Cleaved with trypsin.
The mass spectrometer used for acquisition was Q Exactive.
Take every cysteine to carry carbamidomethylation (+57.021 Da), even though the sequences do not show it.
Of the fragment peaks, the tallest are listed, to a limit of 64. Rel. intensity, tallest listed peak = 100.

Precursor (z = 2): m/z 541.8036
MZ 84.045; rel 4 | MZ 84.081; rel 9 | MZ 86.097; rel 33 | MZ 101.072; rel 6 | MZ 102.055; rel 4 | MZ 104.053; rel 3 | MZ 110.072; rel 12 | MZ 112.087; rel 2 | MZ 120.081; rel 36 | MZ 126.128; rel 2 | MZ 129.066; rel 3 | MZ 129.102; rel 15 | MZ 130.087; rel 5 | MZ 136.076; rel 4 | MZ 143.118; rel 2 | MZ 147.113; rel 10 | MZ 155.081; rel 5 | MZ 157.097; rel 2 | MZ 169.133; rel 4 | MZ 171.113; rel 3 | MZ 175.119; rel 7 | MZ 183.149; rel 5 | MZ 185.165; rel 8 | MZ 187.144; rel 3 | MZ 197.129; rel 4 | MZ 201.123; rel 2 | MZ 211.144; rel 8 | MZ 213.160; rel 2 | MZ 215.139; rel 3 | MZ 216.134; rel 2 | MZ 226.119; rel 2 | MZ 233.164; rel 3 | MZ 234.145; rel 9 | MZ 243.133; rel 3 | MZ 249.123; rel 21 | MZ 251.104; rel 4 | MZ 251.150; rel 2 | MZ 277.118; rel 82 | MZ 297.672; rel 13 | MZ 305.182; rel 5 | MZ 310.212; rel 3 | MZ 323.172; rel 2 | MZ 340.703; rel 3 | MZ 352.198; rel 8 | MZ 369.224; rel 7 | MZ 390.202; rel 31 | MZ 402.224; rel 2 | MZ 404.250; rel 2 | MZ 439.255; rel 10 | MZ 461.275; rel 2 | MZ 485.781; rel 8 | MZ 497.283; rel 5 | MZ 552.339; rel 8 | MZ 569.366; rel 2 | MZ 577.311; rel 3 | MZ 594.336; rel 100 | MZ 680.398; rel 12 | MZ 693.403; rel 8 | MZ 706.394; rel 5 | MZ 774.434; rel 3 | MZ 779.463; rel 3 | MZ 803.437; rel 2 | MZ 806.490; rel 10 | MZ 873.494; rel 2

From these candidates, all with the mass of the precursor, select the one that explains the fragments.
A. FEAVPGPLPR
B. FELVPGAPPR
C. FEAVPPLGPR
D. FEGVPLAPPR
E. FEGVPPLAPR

The answer is B.

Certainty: 0.99
Matched peaks: y6+ at 594.336, b2+ at 277.118, F immonium at 120.081, L/I immonium at 86.097, b3+ at 390.202, a2+ at 249.123, y6++ at 297.672, internal ELVP at 439.255, y8+ at 806.490, internal LV-CO at 185.165, y3-NH3+ at 352.198, y7+ at 693.403, y1+ at 175.119, y3+ at 369.224, internal GA-CO at 101.072, y5+ at 497.283, internal PG at 155.081, internal VP-CO at 169.133, internal VP at 197.129, E-H2O immonium at 84.045, E immonium at 102.055, internal GA at 129.066, internal LVP at 310.212, internal EL at 243.133, internal EL-CO at 215.139, y6-NH3+ at 577.311, internal PGAP at 323.172, internal PGA at 226.119, internal LV at 213.160, R-NH3 immonium at 112.087